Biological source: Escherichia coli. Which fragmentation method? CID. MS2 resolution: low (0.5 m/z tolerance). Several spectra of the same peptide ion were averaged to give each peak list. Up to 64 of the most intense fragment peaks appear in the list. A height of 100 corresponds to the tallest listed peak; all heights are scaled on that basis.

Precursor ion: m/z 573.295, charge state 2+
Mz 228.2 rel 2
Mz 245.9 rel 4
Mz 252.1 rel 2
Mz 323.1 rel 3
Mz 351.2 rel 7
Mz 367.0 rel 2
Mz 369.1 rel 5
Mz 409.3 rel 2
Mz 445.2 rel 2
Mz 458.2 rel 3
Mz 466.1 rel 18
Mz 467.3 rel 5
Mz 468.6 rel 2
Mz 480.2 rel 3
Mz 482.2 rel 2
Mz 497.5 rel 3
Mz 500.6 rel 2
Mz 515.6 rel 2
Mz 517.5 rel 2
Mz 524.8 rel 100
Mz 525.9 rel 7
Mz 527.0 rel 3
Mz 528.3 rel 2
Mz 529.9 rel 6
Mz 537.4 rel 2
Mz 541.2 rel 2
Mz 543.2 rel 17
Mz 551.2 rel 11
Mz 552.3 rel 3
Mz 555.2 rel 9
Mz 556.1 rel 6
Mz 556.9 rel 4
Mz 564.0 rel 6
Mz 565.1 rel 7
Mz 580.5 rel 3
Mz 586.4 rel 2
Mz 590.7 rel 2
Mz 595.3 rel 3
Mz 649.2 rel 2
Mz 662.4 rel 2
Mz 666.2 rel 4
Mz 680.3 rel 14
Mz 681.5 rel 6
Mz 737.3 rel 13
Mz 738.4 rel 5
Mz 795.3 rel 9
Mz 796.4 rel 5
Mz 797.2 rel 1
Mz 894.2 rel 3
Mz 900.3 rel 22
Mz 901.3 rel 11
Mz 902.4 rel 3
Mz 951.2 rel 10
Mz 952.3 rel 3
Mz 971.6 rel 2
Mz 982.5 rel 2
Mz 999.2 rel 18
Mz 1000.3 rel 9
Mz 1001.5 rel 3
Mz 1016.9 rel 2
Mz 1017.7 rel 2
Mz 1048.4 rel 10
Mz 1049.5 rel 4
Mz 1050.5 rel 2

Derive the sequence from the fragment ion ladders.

The neutral mass of the precursor (m/z 573.295, 2+) is 1144.575 Da.

Stepping through the y ions from the C-terminus, beginning from water plus a proton (19.018):
y? 480.2: +461.2 = a gap, left open
y? 551.2: +71.0 = A
y? 680.3: +129.1 = E
y? 795.3: +115.0 = D
y? 951.2: +155.9 = perhaps R, or G + V (order unknown)
y? 1048.4: +97.2 = P
Gap from the last y ion to MH+: 97.2 = P

b ladder from the N-terminus, baseline proton = 1.007:
b? 351.2: +350.2 = a gap, left open
b? 466.1: +114.9 = D
b? 595.3: +129.2 = E
b? 666.2: +70.9 = A
b? 737.3: +71.1 = A
b? 900.3: +163.0 = Y
Between the last b ion and the whole peptide (MH+ - H2O): 227.3 = perhaps A + R, or K/Q + V, or L/I + N (order unknown)

Sequence with mass gaps: PP(155.9 Da)DEAAY(227.3 Da).

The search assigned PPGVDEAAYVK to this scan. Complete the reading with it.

- GV: calculated 156.090, observed 155.9
- VK: calculated 227.163, observed 227.3
Whole peptide: calculated 1144.576 Da, measured 1144.575.

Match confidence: 99%
Annotated peaks:
323.1: a4
351.2: b4
466.1: b5
467.3: b5 13C
480.2: y4
524.8: y10^2
551.2: y5
552.3: y5 13C
595.3: b6
666.2: b7
680.3: y6
737.3: b8
738.4: b8 13C
795.3: y7
796.4: y7 13C
900.3: b9
901.3: b9 13C
951.2: y9
952.3: y9 13C
1048.4: y10
1049.5: y10 13C